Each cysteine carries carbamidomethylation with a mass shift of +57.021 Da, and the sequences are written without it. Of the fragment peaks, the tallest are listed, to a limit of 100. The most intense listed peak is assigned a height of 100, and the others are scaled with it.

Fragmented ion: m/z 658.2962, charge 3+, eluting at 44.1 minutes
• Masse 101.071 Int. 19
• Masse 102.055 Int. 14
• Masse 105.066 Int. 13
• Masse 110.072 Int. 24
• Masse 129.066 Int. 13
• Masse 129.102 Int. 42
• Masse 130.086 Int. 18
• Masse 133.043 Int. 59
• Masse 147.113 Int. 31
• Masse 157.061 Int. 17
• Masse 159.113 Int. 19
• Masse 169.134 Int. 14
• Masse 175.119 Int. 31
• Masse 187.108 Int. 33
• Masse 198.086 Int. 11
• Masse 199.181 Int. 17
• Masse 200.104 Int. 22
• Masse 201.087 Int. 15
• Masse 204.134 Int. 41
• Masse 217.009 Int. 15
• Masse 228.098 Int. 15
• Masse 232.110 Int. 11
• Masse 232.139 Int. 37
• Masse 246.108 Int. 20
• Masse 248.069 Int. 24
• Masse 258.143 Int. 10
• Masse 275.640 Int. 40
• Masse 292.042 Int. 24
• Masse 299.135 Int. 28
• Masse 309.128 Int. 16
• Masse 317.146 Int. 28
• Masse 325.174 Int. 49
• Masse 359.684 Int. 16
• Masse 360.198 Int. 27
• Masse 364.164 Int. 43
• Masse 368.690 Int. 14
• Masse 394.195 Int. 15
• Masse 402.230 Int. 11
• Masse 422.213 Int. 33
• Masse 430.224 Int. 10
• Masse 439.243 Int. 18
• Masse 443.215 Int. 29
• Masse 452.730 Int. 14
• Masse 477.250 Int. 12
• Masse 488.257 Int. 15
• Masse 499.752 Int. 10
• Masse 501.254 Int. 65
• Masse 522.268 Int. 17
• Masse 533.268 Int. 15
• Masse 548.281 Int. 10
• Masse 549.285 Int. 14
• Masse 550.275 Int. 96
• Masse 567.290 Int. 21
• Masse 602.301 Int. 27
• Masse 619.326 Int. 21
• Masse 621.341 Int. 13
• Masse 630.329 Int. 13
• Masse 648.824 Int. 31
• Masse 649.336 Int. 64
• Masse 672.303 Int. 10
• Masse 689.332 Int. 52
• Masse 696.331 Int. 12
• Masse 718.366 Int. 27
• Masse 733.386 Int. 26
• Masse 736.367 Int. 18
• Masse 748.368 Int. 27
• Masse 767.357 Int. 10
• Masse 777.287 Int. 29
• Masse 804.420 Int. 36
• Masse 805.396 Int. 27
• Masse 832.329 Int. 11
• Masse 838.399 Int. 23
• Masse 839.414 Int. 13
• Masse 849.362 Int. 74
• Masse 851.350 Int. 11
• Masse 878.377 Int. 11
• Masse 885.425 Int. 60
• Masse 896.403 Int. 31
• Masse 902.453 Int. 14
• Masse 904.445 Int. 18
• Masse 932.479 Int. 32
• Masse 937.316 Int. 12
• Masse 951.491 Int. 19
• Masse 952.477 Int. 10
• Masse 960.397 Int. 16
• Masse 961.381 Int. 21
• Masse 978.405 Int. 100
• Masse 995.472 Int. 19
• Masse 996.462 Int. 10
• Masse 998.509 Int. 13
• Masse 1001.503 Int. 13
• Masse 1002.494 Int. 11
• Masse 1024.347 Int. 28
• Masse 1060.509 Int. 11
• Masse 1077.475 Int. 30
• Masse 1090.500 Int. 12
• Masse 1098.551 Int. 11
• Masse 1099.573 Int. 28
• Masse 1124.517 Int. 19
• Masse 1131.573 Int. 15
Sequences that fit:
1) HGNIQVSCVECSNQQGR, 0.99
PTMs: only the fixed ones
Elemental formula: C76H125N29O29S2
Calculated mass: 1971.8639 Da
Precursor mass error: +1.4 ppm
Bonds covered: 14 of 16
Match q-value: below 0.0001
Peak labels:
- 101.071: Imm-Q
- 102.055: Imm-E
- 110.072: Imm-H
- 133.043: Imm-C(cam)
- 175.119: y1
- 232.139: y2
- 275.640: b5 2+
- 309.128: b3
- 325.174: b6 2+
- 359.684: b7-H2O 2+
- 360.198: y3
- 368.690: b7 2+
- 422.213: b4
- 488.257: y4
- 550.275: b5
- 602.301: y5
- 621.341: a6
- 649.336: b6
- 672.303: y6-NH3
- 689.332: y6
- 718.366: b7-H2O
- 736.367: b7
- 832.329: y7-NH3
- 849.362: y7
- 896.403: b8
- 960.397: y8-H2O
- 961.381: y8-NH3
- 978.405: y8
- 995.472: b9
- 1077.475: y9
- 1124.517: b10

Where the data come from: The sample analysed here came from Homo sapiens. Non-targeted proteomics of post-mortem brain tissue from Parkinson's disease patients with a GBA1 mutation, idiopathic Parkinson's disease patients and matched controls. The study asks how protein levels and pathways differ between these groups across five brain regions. Conditions of this sample: material: brain tissue; clinical group: idiopathic Parkinson's disease. Digestion of the proteins employed trypsin. Data were collected with HCD fragmentation on Q Exactive HF.